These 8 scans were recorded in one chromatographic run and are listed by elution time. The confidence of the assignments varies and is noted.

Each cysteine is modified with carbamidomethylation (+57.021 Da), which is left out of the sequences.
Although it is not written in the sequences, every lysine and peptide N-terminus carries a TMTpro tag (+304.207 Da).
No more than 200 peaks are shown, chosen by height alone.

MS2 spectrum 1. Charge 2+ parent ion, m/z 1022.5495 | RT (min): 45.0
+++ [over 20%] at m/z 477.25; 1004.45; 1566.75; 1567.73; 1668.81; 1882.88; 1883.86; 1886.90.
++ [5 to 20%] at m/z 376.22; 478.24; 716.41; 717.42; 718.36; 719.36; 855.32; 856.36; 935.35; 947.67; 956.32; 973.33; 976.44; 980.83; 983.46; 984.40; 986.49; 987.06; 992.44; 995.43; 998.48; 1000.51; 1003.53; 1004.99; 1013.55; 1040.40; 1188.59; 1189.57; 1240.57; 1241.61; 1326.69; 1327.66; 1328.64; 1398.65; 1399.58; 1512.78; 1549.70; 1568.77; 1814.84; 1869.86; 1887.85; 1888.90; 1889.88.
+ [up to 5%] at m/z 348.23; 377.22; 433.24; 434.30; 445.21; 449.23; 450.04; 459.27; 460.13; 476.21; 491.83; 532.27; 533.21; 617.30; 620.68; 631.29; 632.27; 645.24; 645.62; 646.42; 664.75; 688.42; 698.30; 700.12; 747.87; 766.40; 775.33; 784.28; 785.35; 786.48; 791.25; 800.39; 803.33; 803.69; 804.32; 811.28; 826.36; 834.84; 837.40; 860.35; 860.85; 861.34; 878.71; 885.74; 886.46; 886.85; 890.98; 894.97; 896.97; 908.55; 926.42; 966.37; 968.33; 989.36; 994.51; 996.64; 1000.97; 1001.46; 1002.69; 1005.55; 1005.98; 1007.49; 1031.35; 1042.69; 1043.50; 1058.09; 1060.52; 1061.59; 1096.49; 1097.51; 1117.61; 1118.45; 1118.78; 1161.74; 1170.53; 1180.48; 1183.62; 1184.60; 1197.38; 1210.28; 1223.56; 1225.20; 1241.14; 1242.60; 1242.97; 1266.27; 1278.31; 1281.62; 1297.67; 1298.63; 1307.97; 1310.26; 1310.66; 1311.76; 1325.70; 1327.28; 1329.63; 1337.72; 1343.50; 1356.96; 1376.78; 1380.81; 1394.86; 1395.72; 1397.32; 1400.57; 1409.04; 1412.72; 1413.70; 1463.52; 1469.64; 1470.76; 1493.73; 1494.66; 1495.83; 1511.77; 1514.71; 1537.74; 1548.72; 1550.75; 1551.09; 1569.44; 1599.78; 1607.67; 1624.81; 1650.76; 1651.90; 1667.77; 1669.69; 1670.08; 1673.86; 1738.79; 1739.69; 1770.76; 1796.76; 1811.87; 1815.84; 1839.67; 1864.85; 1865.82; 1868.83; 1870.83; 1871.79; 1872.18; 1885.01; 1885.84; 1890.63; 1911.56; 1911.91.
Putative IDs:
- ATPAASGSLGAHSVSGNVR selected as M+1 [firm, 99%]
Mods: only the fixed ones
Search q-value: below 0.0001
Ion assignments: 348.23 a1+ | 376.22 b1+ | 377.22 b1+ 13C | 477.25 b2+ | 478.24 b2+ 13C | 532.27 y5+ | 533.21 y5+ 13C | 617.30 a4+ | 631.29 y6+ | 716.41 b5+ | 718.36 y7+ | 803.33 b6+ | 855.32 y8+ | 860.35 b7+ | 926.42 y9+ | 966.37 y10-NH3+ | 983.46 y10+ | 1060.52 b9+ | 1096.49 y11+ | 1117.61 b10+ | 1118.45 b10+ 13C | 1188.59 b11+ | 1240.57 y13+ | 1325.70 b12+ | 1327.66 y14+ | 1398.65 y15+ | 1412.72 b13+ | 1493.73 b14-H2O+ | 1511.77 b14+ | 1549.70 y17-NH3+ | 1550.75 y17-NH3+ 13C | 1566.75 y17+ | 1650.76 y18-NH3+ | 1651.90 y18-NH3+ 13C | 1667.77 y18+

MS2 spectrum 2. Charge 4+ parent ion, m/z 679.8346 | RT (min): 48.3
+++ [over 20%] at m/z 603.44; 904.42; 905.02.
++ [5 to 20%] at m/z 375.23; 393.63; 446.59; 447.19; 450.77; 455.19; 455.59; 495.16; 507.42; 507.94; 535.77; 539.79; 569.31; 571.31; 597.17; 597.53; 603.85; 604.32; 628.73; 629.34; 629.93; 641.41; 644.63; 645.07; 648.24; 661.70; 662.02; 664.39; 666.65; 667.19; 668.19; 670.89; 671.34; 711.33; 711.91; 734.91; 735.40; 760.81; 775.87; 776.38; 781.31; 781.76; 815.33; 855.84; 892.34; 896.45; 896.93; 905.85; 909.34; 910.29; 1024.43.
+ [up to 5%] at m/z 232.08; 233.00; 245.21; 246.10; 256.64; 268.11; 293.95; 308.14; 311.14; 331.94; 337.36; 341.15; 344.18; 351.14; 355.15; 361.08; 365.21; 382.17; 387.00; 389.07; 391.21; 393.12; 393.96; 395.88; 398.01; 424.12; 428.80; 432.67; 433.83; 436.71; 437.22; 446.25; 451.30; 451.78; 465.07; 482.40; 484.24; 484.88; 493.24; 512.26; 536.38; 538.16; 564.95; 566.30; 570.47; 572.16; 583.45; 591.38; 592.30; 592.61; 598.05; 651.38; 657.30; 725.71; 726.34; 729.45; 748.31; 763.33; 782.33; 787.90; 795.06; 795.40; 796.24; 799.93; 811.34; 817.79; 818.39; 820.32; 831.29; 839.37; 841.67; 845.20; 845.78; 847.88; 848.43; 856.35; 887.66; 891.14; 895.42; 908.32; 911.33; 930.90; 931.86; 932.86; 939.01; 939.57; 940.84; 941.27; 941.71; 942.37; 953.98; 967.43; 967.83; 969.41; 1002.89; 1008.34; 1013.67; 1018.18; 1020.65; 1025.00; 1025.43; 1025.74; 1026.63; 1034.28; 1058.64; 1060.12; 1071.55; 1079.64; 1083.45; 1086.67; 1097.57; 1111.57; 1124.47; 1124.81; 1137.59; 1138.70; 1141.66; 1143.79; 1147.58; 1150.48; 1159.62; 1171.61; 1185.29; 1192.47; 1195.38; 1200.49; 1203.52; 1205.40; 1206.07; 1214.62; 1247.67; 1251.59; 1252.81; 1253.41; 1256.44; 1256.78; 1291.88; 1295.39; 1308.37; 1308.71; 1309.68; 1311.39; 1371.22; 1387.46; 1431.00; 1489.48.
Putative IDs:
- CTDNNPCEVDEN[Deamidated]GKVTVR [good, 85%]
Mods: deamidation on N12
Mass error: +0.1 ppm
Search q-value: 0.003
Ion assignments: 375.23 y3+ | 455.19 b5++ | 539.79 y7++ | 566.30 b2+ | 571.31 y12+++ | 603.44 y13+++ | 641.41 y14+++ | 661.70 y9++ | 711.33 y10++ | 775.87 y11++ | 795.40 b4+ | 892.34 b5-NH3+ | 896.93 b13-H2O++ | 904.42 y13++ | 909.34 b5+

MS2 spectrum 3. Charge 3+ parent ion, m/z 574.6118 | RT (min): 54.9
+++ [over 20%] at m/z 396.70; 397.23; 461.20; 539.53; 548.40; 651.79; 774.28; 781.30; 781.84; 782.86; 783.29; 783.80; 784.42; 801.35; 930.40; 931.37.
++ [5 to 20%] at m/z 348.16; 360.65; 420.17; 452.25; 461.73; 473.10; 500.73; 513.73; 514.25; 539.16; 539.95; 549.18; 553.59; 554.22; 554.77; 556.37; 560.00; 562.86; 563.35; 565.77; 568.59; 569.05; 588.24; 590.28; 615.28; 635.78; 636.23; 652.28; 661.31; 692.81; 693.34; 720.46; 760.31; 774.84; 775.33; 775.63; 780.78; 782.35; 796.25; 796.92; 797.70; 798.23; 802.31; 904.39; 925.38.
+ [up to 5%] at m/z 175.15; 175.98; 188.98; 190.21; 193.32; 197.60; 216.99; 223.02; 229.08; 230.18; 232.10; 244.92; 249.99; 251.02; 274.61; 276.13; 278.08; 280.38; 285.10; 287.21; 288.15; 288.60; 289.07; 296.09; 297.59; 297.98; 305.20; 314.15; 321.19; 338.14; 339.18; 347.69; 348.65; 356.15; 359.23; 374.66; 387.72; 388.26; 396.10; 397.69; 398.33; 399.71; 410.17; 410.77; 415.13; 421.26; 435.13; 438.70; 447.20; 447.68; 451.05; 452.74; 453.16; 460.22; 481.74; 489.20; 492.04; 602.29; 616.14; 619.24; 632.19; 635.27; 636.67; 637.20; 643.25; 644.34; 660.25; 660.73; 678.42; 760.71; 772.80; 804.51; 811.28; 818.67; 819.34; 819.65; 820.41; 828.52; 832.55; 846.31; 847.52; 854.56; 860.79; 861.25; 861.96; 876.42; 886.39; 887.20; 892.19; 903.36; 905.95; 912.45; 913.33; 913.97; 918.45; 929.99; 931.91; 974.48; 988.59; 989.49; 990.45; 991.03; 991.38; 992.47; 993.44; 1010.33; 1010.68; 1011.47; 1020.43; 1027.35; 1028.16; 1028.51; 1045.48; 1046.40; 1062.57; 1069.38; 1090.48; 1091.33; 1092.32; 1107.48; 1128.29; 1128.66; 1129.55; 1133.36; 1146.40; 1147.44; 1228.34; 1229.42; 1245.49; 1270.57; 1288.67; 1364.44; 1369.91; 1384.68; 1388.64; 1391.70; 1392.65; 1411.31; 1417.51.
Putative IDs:
- DRTDEWYNYR [firm, 99%]
Mods: only the fixed ones
Mass error: +0.3 ppm
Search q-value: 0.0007
Ion assignments: 175.15 y1+ | 321.19 y2-NH3+ | 338.14 y2+ | 396.70 b4++ | 420.17 b1+ | 421.26 b1+ 13C | 452.25 y3+ | 461.20 b5++ | 548.40 a2+ | 554.22 b6++ | 568.59 precursor-H2O+++ | 615.28 y4+ | 616.14 y4+ 13C | 635.78 b7++ | 651.79 y9++ | 692.81 b8++ | 774.84 b9++ | 801.35 y5+ | 802.31 y5+ 13C | 904.39 b5-NH3+ | 930.40 y6+ | 931.37 y6+ 13C | 1045.48 y7+ | 1046.40 y7+ 13C | 1146.40 y8+ | 1147.44 y8+ 13C

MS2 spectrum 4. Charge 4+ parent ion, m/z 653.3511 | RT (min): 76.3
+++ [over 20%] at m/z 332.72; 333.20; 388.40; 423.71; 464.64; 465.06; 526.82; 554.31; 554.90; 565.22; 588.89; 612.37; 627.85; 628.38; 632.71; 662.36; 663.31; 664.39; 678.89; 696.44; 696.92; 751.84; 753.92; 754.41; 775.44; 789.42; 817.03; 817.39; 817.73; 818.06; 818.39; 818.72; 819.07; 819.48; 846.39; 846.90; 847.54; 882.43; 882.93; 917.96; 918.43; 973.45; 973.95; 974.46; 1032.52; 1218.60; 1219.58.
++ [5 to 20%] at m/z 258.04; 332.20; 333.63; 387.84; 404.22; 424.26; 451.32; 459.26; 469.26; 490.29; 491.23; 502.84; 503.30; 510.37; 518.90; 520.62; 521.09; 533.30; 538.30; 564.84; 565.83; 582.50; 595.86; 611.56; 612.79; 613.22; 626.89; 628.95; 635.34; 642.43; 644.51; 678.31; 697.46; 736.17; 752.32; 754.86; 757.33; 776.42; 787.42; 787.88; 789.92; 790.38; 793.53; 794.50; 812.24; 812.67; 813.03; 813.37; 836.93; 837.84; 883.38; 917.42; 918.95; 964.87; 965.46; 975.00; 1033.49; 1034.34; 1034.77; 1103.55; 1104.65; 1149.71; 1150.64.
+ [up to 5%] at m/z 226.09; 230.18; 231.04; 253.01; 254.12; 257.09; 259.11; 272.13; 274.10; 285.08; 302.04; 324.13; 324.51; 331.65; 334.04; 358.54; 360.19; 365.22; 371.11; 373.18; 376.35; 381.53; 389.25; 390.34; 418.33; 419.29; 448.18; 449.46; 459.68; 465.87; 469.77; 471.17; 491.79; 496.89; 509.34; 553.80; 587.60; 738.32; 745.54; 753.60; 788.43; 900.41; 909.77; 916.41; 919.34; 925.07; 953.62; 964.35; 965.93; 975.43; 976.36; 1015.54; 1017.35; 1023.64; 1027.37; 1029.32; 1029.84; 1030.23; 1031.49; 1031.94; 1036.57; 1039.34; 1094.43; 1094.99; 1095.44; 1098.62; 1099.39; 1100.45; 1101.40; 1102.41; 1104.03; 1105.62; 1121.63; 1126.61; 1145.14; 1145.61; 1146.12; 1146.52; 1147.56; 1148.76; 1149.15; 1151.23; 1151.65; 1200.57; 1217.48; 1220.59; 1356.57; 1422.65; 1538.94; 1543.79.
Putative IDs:
- VEELAADADHFAVTGDGKR selected as M+1 [firm, 99%]
Mods: only the fixed ones
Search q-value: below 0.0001
Ion assignments: 332.72 y3++ | 404.22 b1+ | 464.64 y10+++ | 469.26 y6++ | 503.30 y11+++ | 518.90 y7++ | 526.82 y12+++ | 533.30 b2+ | 554.31 y8++ | 565.22 y13+++ | 588.89 y14+++ | 627.85 y9++ | 662.36 b3+ | 663.31 b3+ 13C | 664.39 y3+ | 678.31 b10++ | 696.44 y10++ | 736.17 y18+++ | 751.84 b11++ | 753.92 y11++ | 775.44 b4+ | 776.42 b4+ 13C | 787.42 b12++ | 789.42 y12++ | 812.67 b18+++ | 836.93 b13++ | 846.39 b5+ | 846.90 y13++ | 882.43 y14++ | 917.42 b6+ | 917.96 y15++ | 973.95 b16++ | 1032.52 b7+ | 1033.49 b7+ 13C | 1103.55 b8+ or y18++ | 1218.60 b9+ or b18++

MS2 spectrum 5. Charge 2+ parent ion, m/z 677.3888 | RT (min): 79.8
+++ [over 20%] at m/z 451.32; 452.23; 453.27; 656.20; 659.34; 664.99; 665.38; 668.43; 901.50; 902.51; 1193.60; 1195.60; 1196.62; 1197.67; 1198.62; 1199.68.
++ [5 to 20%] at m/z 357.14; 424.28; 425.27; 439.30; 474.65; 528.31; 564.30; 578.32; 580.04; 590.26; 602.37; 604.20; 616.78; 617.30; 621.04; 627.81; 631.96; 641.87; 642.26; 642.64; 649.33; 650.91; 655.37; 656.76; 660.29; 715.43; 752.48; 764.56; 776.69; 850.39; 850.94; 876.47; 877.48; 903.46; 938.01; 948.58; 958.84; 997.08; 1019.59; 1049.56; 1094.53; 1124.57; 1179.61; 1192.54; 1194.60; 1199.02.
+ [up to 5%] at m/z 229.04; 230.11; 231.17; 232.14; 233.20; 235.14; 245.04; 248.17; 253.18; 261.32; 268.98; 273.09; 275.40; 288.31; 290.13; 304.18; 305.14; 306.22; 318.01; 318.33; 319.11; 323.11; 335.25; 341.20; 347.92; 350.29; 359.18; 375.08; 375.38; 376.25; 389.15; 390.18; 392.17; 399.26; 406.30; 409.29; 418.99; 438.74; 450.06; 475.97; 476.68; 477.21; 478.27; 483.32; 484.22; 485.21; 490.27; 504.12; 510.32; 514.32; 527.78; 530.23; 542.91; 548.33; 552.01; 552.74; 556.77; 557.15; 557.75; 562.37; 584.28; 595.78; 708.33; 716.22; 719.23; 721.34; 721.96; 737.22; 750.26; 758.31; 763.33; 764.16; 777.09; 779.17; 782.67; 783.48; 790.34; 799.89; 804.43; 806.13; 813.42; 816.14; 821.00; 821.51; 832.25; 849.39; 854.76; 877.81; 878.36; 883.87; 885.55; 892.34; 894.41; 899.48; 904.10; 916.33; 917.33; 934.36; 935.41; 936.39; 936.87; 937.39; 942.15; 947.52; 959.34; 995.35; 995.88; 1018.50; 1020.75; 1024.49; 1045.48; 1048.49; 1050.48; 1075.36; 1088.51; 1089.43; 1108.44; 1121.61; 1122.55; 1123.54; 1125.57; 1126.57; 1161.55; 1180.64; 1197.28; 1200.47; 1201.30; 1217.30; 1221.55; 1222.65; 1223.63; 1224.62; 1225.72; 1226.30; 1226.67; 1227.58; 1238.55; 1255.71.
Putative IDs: not identified

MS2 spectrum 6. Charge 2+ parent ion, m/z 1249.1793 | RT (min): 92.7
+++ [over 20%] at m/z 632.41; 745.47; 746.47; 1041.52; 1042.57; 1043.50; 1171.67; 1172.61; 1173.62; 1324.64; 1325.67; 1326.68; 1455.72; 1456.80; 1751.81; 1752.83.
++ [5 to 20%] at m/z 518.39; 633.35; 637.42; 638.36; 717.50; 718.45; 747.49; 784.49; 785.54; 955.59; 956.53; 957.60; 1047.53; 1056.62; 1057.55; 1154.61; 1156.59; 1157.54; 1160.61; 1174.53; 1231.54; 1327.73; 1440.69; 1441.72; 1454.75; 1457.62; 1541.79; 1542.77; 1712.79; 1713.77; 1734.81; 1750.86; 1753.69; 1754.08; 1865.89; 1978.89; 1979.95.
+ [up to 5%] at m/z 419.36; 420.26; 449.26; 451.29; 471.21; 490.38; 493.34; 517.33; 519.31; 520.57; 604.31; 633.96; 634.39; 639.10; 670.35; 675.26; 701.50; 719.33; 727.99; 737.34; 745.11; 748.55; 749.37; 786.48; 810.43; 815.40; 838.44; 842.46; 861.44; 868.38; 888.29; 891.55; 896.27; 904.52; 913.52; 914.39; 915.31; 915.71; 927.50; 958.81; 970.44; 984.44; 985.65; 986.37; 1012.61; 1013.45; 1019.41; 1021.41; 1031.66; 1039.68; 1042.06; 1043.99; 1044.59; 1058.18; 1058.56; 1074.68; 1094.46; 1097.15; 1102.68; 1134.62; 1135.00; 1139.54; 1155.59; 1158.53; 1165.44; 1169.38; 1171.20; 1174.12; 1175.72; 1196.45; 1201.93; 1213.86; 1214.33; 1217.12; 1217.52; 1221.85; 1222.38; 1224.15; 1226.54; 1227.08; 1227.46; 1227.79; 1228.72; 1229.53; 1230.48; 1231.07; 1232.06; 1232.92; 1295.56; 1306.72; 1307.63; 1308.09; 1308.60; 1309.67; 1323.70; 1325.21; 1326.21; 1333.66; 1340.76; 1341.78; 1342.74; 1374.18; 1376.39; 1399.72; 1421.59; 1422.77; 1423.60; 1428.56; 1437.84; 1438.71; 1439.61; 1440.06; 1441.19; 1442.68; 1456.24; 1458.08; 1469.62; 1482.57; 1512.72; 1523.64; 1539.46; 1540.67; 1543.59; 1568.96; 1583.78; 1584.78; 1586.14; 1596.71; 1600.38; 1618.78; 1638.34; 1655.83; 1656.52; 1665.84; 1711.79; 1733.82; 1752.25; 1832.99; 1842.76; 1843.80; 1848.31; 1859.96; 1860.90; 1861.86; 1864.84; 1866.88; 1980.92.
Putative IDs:
- NVN[Deamidated]LPLTDPADGAEFWK selected as M+1 [tentative, 60%]
- N[Deamidated]VNLPLTDPADGAEFWK selected as M+1 [speculative, 25%]
Ion assignments for the first candidate: 419.36 b1+ | 451.29 y1+ | 518.39 b2+ | 519.31 b2+ 13C | 633.35 b3+ | 637.42 y2+ | 784.49 y3+ | 913.52 y4+ | 914.39 y4+ 13C | 956.53 b6+ | 1041.52 y6+ | 1057.55 b7+ | 1154.61 b8-H2O+ | 1156.59 y7+ | 1172.61 b8+ | 1173.62 b8+ 13C | 1306.72 y9-H2O+ | 1307.63 y9-NH3+ | 1324.64 y9+ | 1340.76 b10+ | 1341.78 b10+ 13C | 1438.71 b11-NH3+ | 1439.61 y10+ | 1455.72 b11+ | 1512.72 b12+ | 1540.67 y11+ | 1583.78 b13+ | 1584.78 b13+ 13C | 1712.79 b14+ | 1713.77 b14+ 13C | 1733.82 y13-NH3+ | 1750.86 y13+ | 1859.96 b15+ | 1860.90 b15+ 13C | 1978.89 y15+

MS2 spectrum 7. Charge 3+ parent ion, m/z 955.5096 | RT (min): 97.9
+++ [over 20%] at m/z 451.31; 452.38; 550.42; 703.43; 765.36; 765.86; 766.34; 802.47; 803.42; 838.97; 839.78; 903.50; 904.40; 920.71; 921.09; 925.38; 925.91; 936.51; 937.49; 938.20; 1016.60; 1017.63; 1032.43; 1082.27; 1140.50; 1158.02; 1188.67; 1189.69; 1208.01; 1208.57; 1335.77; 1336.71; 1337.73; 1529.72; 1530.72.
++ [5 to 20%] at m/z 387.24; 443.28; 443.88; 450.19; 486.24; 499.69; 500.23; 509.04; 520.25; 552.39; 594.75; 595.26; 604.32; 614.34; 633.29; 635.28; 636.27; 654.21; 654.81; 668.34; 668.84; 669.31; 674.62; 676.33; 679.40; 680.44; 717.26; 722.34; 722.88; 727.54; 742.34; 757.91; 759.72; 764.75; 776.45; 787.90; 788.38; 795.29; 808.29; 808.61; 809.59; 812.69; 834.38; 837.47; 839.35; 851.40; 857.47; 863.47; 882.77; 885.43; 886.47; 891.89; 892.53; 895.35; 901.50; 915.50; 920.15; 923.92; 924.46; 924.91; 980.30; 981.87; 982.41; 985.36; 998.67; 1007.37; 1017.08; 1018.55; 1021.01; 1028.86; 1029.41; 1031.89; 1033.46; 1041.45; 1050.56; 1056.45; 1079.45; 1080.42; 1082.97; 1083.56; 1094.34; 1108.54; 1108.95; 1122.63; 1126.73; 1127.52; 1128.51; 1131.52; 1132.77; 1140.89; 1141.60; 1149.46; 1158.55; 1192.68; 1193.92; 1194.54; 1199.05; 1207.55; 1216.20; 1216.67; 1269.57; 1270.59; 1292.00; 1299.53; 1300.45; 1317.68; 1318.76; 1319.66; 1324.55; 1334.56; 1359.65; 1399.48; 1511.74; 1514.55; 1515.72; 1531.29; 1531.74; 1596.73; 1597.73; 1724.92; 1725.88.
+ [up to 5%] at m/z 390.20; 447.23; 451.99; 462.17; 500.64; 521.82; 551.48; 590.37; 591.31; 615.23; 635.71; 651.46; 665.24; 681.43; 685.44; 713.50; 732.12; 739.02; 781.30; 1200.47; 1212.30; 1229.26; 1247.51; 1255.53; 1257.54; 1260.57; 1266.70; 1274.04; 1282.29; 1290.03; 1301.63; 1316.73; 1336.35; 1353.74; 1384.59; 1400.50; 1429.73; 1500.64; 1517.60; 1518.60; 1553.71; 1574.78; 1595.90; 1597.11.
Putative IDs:
- GLEVVTLN[Deamidated]GFPYEGFGAEEVK [good, 95%]
Mods: deamidation on N8
Mass error: -2.5 ppm
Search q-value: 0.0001
Ion assignments: 451.31 y1+ | 550.42 y2+ | 551.48 y2+ 13C | 604.32 b3+ | 668.34 b10++ | 679.40 y3+ | 680.44 y3+ 13C | 685.44 b4-H2O+ | 703.43 b4+ | 765.86 y11++ | 802.47 b5+ | 803.42 b5+ 13C | 838.97 y12++ | 891.89 b14++ | 903.50 b6+ | 904.40 b6+ 13C | 925.38 y14++ | 936.51 y6+ | 1016.60 b7+ | 1083.56 y7+ | 1140.50 y8+ | 1158.02 b19++ | 1188.67 b9+ | 1208.01 b20++ | 1269.57 y9+ | 1317.68 b10-H2O+ | 1318.76 b10-H2O+ 13C | 1335.77 b10+ | 1529.72 y11+ | 1595.90 b12+ | 1724.92 b13+ | 1725.88 b13+ 13C

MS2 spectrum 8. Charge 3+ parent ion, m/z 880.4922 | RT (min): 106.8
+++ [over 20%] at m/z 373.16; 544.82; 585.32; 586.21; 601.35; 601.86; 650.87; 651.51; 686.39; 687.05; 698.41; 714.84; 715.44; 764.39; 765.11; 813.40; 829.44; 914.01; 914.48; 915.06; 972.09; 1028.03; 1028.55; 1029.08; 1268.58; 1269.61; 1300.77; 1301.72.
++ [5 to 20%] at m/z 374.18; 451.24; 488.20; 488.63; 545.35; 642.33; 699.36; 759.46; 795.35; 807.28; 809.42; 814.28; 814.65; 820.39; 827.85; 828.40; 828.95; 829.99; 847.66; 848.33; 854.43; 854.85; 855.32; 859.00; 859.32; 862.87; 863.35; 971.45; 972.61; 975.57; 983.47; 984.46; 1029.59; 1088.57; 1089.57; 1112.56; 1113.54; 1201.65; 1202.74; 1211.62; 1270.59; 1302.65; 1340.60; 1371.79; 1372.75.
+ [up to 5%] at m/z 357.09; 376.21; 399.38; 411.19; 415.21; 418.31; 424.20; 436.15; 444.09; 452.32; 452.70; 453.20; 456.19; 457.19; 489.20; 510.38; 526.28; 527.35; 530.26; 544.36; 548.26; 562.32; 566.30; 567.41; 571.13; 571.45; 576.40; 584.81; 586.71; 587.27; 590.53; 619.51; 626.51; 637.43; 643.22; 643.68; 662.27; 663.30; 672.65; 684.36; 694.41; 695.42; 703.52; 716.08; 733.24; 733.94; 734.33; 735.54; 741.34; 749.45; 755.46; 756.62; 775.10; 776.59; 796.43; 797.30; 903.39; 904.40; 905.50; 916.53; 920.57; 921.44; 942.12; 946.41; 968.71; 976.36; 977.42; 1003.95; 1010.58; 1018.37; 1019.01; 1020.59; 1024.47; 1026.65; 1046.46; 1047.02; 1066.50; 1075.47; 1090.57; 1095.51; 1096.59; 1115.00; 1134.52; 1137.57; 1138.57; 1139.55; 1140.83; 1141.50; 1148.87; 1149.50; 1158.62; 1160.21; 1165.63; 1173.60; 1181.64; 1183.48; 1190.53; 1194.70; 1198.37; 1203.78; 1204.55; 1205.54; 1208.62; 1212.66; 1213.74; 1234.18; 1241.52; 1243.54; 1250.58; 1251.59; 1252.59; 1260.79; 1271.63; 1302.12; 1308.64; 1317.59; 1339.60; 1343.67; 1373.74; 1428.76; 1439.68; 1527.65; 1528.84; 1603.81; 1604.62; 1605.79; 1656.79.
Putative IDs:
- AATGELGALLVAGVEVADLPDPTR [firm, 99%]
Mods: only the fixed ones
Mass error: +1.7 ppm
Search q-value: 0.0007
Ion assignments: 373.16 y3+ | 374.18 y3+ 13C | 376.21 b1+ | 488.20 y4+ | 544.82 b9++ | 585.32 y5+ | 586.21 y5+ 13C | 601.35 b10++ | 650.87 b11++ | 686.39 b12++ | 698.41 y6+ | 699.36 y6+ 13C | 714.84 b13++ | 764.39 b14++ | 795.35 y7-H2O+ | 813.40 y7+ | 814.28 y7+ 13C | 828.95 b15++ | 914.48 b17++ | 971.45 b18++ | 975.57 b8+ | 983.47 y9+ | 1028.55 b19++ | 1088.57 b9+ | 1089.57 b9+ 13C | 1112.56 y10+ | 1201.65 b10+ | 1211.62 y11+ | 1212.66 y11+ 13C | 1268.58 y12+ | 1300.77 b11+ | 1339.60 y13+ | 1371.79 b12+

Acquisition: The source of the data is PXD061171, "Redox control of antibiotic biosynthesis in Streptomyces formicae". The material is from Streptomyces formicae. Conditions of this sample: material: whole-cell biomass; medium: SFM agar; time: 5 days growth. Protein digestion was performed with trypsin. Fragmentation was carried out by CID, with Orbitrap Eclipse as the instrument. Fragment masses are of low resolution, good to about 0.5 m/z.